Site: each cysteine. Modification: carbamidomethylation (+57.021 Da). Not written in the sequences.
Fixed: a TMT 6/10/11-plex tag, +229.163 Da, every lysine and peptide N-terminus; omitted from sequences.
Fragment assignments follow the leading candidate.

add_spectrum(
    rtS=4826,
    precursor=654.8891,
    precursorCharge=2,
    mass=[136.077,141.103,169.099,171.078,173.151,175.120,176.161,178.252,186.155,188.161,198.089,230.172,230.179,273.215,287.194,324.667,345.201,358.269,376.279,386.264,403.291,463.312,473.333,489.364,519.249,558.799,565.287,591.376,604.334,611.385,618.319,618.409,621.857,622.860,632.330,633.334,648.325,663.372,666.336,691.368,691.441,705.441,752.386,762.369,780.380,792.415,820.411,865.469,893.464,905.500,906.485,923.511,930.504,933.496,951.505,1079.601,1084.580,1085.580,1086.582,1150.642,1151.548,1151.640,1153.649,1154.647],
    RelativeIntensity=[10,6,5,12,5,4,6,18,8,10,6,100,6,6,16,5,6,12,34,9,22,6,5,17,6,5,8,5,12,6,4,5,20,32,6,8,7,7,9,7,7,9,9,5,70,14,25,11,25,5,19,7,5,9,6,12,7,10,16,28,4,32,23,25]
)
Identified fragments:
  230.172 cleaved tag
  287.194 b1
  358.269 a2
  376.279 y1
  386.264 b2
  489.364 y2
  604.334 b3
  618.409 y3
  663.372 a4
  691.368 b4
  705.441 y4
  792.415 a5
  820.411 b5
  905.500 y5-H2O
  906.485 y5-NH3
  923.511 y5
  933.496 b6
Assignment: GVW(+31.99)SELK (confidence 90%)
Modifications: dioxidation on W3; Chemical formula: C54[13C]8H99N11[15N]2O17; Error: +11.1 ppm; Explained intensity: 35%; Protein match: Protein translocase subunit SecE (secE, B8G1U8); Location: 22-28; Precursor neutral mass: 1307.764 Da; Order not shown by the fragments: none

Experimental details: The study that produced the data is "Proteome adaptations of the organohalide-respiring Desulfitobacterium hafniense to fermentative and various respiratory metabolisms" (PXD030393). Biological source: Desulfitobacterium hafniense DCB-2. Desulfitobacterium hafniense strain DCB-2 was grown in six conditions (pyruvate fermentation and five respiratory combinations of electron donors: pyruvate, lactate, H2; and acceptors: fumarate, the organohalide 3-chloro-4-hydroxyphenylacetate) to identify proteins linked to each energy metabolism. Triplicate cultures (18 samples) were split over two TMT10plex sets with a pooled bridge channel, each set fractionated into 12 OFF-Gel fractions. Recorded for this sample: strain: DCB-2; material: cells; extract: OFF-Gel peptide fraction; fraction: 07. Digested with trypsin. The mass spectrometer used was Orbitrap Fusion Lumos, with HCD as the fragmentation method.